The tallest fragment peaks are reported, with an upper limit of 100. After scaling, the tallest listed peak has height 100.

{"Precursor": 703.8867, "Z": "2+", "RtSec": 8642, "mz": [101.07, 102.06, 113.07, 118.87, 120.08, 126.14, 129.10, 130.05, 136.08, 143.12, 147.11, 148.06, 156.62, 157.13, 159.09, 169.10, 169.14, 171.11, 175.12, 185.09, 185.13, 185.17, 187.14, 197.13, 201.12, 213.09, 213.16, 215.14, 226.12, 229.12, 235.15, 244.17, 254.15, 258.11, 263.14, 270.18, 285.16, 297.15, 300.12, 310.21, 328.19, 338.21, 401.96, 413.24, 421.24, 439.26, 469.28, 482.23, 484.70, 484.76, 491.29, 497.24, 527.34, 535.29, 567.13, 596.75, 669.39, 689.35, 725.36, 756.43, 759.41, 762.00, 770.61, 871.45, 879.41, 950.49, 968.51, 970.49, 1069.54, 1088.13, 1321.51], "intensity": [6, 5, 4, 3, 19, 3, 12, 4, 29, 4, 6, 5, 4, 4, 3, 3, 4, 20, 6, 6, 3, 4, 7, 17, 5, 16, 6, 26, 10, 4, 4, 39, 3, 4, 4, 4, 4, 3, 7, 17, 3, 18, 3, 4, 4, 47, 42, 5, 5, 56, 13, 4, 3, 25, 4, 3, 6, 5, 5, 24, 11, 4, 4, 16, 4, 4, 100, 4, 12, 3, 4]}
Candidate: [Gln->pyro-Glu]-QLITPDSSLPQPK 0.99
Chemical formula: C63H103N15O21
Theoretical neutral mass: 1405.7453 Da
Precursor error: +9.6 ppm
Share of listed intensity explained: 66%
Organism: Homo sapiens
Residues the ladder does not order: Q1-I3, S8-L9, P10-Q11
Annotation:
| m/z | ion |
|---|---|
| 101.07 | Imm-Q |
| 129.10 | y1-H2O |
| 147.11 | y1 |
| 185.09 | internal PD-CO |
| 187.14 | internal IT-CO |
| 197.13 | a2 |
| 201.12 | internal SL |
| 213.09 | internal PD |
| 215.14 | internal IT |
| 226.12 | internal PQ |
| 244.17 | y2 |
| 300.12 | internal PDS |
| 310.21 | a3 |
| 338.21 | b3 |
| 421.24 | b4-H2O |
| 439.26 | b4 |
| 469.28 | y4 |
| 484.76 | y9++ |
| 535.29 | y10++ |
| 669.39 | y6 |
| 756.43 | y7 |
| 871.45 | y8 |
| 950.49 | y9-H2O |
| 968.51 | y9 |

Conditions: The sample originates from Homo sapiens. Experimental condition: method: Q Exactive, LC-MS/MS. The proteins were cleaved with trypsin. Fragmentation = HCD.